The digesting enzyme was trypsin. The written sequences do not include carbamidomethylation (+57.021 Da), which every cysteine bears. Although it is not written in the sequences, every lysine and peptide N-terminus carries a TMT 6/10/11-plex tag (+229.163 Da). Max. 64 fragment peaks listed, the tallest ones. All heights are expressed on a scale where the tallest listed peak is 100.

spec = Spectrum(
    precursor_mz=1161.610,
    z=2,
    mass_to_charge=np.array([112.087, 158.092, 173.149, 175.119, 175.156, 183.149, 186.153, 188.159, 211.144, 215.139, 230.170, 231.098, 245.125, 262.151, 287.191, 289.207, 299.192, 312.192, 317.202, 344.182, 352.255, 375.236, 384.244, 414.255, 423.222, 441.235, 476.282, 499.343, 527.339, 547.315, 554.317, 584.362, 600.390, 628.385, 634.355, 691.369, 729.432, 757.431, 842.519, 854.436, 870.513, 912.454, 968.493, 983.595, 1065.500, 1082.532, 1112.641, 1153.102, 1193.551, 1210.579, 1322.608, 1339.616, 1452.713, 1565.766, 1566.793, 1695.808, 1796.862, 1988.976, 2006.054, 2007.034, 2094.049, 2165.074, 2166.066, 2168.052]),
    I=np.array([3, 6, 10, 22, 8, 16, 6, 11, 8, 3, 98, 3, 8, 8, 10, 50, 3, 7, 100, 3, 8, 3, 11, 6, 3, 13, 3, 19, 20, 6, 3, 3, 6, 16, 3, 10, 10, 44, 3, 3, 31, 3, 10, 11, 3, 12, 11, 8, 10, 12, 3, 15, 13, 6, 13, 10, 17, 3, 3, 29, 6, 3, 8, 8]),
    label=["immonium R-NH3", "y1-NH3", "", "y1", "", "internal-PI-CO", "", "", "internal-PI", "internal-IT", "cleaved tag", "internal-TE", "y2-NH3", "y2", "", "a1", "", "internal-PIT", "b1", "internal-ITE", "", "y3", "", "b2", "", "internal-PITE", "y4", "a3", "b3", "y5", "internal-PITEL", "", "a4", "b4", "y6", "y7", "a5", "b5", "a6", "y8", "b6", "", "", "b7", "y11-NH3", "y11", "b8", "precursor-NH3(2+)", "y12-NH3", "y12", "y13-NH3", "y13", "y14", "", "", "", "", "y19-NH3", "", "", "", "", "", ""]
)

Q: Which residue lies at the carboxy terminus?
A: R, that is, arginine.

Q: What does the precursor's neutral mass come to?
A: Taking the proton mass 1.00728 off the m/z and then multiplying by 2 gives 2321.205 Da.

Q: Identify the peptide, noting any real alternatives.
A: SPITELLEQNGGYGSATLSR
Posterior probability: 0.99

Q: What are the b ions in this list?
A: b1, b2, b3, b4, b5, b6, b7 and b8.